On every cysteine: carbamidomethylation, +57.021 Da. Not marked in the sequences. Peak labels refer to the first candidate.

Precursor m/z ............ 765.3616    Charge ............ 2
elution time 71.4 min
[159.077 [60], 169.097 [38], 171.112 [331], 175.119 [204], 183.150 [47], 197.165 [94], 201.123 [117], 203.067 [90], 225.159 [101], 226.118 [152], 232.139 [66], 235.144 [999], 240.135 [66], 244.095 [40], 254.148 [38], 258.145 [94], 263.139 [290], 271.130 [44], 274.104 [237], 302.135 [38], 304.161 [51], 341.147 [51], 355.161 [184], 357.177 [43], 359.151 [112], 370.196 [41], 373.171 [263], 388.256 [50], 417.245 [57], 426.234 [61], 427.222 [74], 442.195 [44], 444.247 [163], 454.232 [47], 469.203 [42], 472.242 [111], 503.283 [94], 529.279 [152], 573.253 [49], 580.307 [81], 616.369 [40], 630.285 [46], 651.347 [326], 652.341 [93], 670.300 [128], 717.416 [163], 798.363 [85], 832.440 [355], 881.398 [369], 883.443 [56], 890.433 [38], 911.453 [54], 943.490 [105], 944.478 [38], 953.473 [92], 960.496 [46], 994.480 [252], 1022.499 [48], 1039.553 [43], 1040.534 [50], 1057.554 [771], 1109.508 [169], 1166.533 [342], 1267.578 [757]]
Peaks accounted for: int. TG at 159.077; y1 at 175.119; int. VT at 201.123; a2 at 235.144; int. VTG-H2O at 240.135; int. VTG at 258.145; b2 at 263.139; int. TGD at 274.104; y2 at 304.161; int. VTGD at 373.171; y3 at 417.245; y4 at 580.307; y5 at 651.347; y7 at 881.398; y8 at 994.480; y9 at 1109.508; y10 at 1166.533; y11 at 1267.578
Call: YVTGDIDDAYLER
Confidence: 0.99
Modified residues: none; Chemical formula: C67H100N16O25; Monoisotopic mass: 1528.7046 Da; Mass error: +2.7 ppm; Explained intensity: 50%; Observed mass: 1528.709 Da; Order taken from the database: Y1-V2

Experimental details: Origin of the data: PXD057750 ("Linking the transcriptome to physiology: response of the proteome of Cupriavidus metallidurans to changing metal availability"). The sample was prepared from Cupriavidus metallidurans CH34. Conditions of this sample: medium: Tris-buffered mineral salt medium with sodium gluconate. The proteins had been digested by trypsin. Setup: Orbitrap Exploris 480, HCD.